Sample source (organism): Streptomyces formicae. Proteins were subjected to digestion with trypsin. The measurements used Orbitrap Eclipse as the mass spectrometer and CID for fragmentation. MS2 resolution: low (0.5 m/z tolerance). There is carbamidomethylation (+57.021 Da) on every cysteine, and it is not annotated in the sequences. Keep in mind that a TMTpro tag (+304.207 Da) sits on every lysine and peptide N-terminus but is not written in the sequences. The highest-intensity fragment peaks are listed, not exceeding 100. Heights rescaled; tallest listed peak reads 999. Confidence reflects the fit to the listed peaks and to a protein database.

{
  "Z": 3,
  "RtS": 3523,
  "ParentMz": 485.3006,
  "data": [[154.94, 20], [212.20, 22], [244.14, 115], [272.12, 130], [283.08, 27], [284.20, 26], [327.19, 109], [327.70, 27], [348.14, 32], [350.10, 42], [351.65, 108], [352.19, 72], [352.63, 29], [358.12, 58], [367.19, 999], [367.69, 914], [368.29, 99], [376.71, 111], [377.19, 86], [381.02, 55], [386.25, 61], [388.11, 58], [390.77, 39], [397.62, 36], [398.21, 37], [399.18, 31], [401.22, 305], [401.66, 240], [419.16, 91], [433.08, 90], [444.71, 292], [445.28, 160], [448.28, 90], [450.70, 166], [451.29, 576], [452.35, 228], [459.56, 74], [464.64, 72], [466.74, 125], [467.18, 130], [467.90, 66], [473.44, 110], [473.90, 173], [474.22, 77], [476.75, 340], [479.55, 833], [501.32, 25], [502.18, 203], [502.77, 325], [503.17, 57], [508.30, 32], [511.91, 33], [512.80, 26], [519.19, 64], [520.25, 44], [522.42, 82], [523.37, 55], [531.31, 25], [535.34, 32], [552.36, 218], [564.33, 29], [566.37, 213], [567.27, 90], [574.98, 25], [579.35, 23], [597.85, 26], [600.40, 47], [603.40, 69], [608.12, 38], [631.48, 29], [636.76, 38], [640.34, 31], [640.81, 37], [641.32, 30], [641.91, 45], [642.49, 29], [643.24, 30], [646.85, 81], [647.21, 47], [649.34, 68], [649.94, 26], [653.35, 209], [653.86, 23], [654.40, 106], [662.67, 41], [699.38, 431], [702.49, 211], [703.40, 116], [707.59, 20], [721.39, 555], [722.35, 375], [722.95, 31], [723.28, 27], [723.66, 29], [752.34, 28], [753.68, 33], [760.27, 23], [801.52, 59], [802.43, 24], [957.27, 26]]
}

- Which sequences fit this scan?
  1) QGLVVSDK 99%

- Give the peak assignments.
    479.55 p-H2O 3+
  451.29 y1
  502.77 b7 2+
  401.22 b5 2+
  444.71 b6 2+
  452.35 y1 isotope
  566.37 y2
  702.49 b4
  653.35 y3
  473.90 y6-H2O 2+
  703.40 b4 isotope
  376.71 y4 2+
  327.19 y3 2+
  351.65 b4 2+
  433.08 b1
  567.27 y2 isotope
  603.40 b3
  801.52 b5
  752.34 y4
  802.43 b5 isotope